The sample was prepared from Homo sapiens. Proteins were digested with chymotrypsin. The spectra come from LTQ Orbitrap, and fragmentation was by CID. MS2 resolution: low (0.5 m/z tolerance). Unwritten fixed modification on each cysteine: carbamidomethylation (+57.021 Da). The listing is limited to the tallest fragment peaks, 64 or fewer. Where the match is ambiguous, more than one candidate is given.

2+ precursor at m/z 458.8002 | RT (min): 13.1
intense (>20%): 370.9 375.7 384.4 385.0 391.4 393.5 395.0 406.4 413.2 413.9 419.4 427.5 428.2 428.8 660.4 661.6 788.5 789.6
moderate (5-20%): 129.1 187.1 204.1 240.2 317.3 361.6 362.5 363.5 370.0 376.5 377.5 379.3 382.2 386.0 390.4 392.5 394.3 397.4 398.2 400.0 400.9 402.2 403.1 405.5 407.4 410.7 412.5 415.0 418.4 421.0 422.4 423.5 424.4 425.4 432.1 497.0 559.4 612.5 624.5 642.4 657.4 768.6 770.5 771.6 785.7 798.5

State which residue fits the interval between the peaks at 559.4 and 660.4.
The observed gap, 101.0, agrees with the residue mass of threonine (T), 101.0.

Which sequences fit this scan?
KKTRGTLL
Reliability: 99%

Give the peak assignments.
| m/z | ion |
|---|---|
| 559.4 | y5 |
| 660.4 | y6 |
| 788.5 | y7 |
| 395.0 | y7++ |
| 393.5 | b7++ |
| 770.5 | y7-H2O |
| 240.2 | b2-NH3 |
| 661.6 | y6 isotope |
| 789.6 | y7 isotope |